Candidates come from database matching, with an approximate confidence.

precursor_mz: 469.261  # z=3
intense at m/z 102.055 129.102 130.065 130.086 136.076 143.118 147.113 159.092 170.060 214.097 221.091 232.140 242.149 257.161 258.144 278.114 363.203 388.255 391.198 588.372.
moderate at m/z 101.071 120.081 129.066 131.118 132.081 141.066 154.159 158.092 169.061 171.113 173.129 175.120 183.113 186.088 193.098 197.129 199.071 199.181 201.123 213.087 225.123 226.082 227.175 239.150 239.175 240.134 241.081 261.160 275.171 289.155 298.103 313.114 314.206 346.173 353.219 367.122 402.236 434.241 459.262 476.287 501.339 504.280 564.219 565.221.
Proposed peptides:
1. IGYGIANESLLQK (99%)
Modified residues: none; Formula: C63H104N16O20; Calculated monoisotopic mass: 1404.7613 Da; Bonds covered: 8 of 12; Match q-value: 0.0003; Residues the ladder does not order: I1-G2, Y3-G4, A6-E8
Assigned peaks:
147.113 → y1
275.171 → y2
388.255 → y3
501.339 → y4
588.372 → y5
171.113 → b2
391.198 → b4
504.280 → b5
129.102 → y1-H2O
130.086 → y1-NH3
257.161 → y2-H2O
258.144 → y2-NH3
143.118 → a2
363.203 → a4
476.287 → a5
242.149 → int GIA
278.114 → int GYG
314.206 → int SLL
101.071 → imm Q
102.055 → imm E
136.076 → imm Y

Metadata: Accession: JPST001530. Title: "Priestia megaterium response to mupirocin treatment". Derived from Priestia megaterium NBRC 15308 = ATCC 14581. Recorded for this sample: strain: NBRC 15308 (ATCC 14581). The proteins underwent trypsin digestion. For these measurements the instrument was Q Exactive.